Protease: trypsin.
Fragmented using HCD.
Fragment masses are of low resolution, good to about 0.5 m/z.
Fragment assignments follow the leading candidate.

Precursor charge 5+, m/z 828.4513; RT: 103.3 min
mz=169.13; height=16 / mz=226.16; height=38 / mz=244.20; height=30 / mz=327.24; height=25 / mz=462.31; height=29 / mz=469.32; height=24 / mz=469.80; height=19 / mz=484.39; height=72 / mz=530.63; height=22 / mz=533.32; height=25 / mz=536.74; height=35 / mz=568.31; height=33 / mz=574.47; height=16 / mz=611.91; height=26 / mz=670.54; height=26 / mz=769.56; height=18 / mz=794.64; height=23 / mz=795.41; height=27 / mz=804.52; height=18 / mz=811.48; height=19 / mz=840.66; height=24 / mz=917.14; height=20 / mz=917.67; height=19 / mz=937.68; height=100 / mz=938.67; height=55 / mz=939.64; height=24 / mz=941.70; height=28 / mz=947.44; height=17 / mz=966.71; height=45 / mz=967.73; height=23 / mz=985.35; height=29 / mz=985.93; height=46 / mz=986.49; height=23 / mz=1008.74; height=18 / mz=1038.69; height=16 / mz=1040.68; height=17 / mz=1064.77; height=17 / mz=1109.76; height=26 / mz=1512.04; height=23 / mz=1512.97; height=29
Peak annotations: [(462.31, "y4"), (469.32, "y9^2+"), (484.39, "b4"), (533.32, "y5"), (670.54, "y6"), (769.56, "y7"), (794.64, "b7"), (840.66, "y8"), (917.14, "b16^2+"), (937.68, "y9"), (938.67, "y9 isotope"), (941.70, "b8"), (966.71, "b17^2+"), (985.35, "b26^3+"), (1038.69, "y10"), (1064.77, "b19-H2O^2+"), (1512.04, "y14")]
Best hit: LRVDPVNFKLLSHSLLVTLAC(+57.02)HLPNDFTPAVHASLDK
Assignment confidence: 90%
Modified residues: carbamidomethylation on C21
Monoisotopic mass: 4137.2197 Da
Precursor error: +0.1 ppm
Share of listed intensity explained: 50%
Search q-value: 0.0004
Order not shown by the fragments: L1-D4, P5-N7, K9-L16, T18-L23, P24-D26, S34-K37